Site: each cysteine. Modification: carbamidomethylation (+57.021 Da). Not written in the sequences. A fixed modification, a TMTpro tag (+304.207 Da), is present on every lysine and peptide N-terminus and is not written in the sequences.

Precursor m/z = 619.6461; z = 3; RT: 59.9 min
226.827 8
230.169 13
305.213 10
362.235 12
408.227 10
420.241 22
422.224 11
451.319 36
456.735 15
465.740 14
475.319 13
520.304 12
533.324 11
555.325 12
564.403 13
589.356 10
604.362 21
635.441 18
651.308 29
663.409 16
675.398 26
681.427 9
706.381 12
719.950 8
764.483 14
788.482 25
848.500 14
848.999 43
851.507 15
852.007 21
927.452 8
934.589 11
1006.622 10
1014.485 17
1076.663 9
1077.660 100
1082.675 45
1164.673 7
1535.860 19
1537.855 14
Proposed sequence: QSWHSYIPYTDR (0.90)
Explained intensity: 18%; Bond coverage: 5 of 11; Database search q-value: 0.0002; Observed mass: 1855.916 Da; Order not shown by the fragments: Q1-S2, Y6-I7, P8-R12
Fragment assignments: 651.308 (y5) | 927.452 (y7) | 1014.485 (y8) | 520.304 (b2) | 706.381 (b3) | 422.224 (b4++) | 465.740 (b5++) | 456.735 (b5-H2O++) | 305.213 (whole tag)

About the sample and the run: Cleavage enzyme: trypsin. The peptides were measured on Orbitrap Fusion Lumos.